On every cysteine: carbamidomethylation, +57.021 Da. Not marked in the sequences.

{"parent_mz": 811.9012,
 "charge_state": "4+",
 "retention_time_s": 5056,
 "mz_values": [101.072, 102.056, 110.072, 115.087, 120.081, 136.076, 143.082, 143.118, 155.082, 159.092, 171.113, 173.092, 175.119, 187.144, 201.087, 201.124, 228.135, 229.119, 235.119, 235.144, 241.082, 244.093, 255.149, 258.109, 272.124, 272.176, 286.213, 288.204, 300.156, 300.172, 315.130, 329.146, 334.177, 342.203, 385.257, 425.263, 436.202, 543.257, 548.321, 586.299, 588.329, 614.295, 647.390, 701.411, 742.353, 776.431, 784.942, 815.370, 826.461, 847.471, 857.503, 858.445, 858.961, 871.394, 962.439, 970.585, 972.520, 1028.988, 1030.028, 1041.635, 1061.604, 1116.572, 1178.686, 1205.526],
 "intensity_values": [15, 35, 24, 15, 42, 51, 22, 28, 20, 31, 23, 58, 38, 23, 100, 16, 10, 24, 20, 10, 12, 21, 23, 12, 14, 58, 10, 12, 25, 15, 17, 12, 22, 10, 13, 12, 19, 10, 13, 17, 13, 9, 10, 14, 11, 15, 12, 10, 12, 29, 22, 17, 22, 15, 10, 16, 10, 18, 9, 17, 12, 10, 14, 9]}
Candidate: WINEAQEAASSDNIM[Oxidation]VQYHALGVLYHLR, probability 99%
PTMs: oxidation on M15 | Elemental formula: C144H218N40O44S | Calculated mass: 3243.5771 Da | Precursor mass error: -0.4 ppm | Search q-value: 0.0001 | Taxon: Homo sapiens | Precursor neutral mass: 3243.576 Da
Interpreted peaks: [(101.07, "imm. Q"), (102.06, "imm. E"), (110.07, "imm. H"), (136.08, "imm. Y"), (159.09, "imm. W"), (175.12, "y1"), (272.12, "internal EAA"), (272.18, "a2"), (288.20, "y2"), (300.17, "b2"), (315.13, "internal NEA"), (329.15, "internal EAQ"), (425.26, "y3"), (543.26, "b4"), (586.30, "a5"), (588.33, "y4"), (614.30, "b5"), (701.41, "y5"), (742.35, "b6"), (776.43, "y13-NH3++"), (784.94, "y13++"), (857.50, "y7"), (871.39, "b7"), (970.59, "y8"), (1041.64, "y9"), (1116.57, "y19++"), (1178.69, "y10")]

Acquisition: The biological source of the sample is Homo sapiens. The sample: strain: U2OS; material: cells; treatment: MG132 (proteasome inhibitor); dose: 10 µM; time: 4 h; medium: DMEM with 10% fetal bovine serum; extract: diGly (K-ε-GG) antibody enrichment; fraction: pool P2. The proteins had been digested by trypsin. Mass spectrometer: Q Exactive. Fragmentation method: HCD.